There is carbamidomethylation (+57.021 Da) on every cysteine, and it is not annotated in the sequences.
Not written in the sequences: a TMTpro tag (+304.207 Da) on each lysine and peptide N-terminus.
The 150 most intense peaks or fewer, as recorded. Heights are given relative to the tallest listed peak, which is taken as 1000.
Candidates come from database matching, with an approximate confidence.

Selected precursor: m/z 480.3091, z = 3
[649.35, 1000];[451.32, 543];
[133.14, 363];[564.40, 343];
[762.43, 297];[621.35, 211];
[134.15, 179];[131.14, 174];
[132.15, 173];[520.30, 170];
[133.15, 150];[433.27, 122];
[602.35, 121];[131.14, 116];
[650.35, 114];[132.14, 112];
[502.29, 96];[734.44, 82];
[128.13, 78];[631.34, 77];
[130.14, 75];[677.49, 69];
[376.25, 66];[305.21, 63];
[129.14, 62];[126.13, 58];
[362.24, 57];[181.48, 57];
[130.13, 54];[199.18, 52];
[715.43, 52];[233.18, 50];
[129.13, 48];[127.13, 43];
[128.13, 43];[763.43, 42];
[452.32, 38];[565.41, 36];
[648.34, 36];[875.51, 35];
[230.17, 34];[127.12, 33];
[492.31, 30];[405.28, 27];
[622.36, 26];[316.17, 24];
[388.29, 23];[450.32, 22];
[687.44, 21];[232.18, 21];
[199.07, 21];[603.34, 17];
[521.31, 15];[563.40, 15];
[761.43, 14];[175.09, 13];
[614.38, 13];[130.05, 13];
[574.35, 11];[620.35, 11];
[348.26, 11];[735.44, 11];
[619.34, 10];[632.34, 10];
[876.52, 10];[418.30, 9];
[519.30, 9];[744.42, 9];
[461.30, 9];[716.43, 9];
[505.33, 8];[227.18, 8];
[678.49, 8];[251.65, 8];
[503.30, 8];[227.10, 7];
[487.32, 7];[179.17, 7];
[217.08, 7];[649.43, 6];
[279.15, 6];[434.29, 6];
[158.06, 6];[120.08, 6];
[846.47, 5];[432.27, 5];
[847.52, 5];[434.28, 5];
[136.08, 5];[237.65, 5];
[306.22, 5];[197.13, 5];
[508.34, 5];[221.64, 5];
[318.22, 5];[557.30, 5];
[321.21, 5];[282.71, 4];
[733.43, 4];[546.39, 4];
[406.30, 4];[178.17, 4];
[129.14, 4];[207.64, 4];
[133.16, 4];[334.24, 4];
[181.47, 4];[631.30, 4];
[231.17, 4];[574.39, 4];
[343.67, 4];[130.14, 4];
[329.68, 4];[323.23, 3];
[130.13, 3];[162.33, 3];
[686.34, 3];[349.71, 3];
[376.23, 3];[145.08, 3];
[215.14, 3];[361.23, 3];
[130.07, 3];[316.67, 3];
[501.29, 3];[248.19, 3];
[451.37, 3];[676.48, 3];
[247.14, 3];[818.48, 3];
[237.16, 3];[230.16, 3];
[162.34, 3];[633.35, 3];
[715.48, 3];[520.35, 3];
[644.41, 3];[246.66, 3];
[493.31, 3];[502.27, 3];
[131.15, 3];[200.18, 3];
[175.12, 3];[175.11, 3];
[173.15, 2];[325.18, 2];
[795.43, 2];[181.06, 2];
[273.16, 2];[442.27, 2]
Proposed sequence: GASEILLK
Confidence: low, 50%
Other possibilities: GASEIILK - low, 50%
Measured neutral mass: 1437.905 Da
Peak assignments under the best match:
126.13  reporter
127.12  reporter
127.13  reporter
128.13  reporter
128.13  reporter
129.13  reporter
129.14  reporter
129.14  reporter
130.13  reporter
130.13  reporter
130.14  reporter
130.14  reporter
131.14  reporter
131.14  reporter
131.15  reporter
132.14  reporter
132.15  reporter
133.14  reporter
133.15  reporter
133.16  reporter
134.15  reporter
199.07  int(SE-H2O)
199.18  int(IL-CO)
200.18  int(IL-CO) 13C
217.08  int(SE)
227.18  int(IL)
282.71  y2²⁺
305.21  intact tag
306.22  intact tag 13C
334.24  a1
362.24  b1
405.28  a2
433.27  b2
434.28  b2 13C
434.29  y1-NH3
451.32  y1
452.32  y1 13C
492.31  a3
493.31  a3 13C
502.29  b3-H2O
503.30  b3-H2O 13C
520.30  b3
521.31  b3 13C
546.39  y2-H2O
564.40  y2
565.41  y2 13C
621.35  a4
622.36  a4 13C
631.34  b4-H2O
632.34  b4-H2O 13C
649.35  b4
650.35  b4 13C
677.49  y3
678.49  y3 13C
734.44  a5
735.44  a5 13C
744.42  b5-H2O
762.43  b5
763.43  b5 13C
847.52  a6
875.51  b6
876.52  b6 13C

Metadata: The study covers Homo sapiens and Mus musculus. Experimental condition: run type: fraction series; material: hippocampus; tmt channels: wild type and Crbn knockout mice (4 each); fraction: 14. Cleaved with trypsin. Instrument used: Orbitrap Eclipse. Fragmentation used: HCD.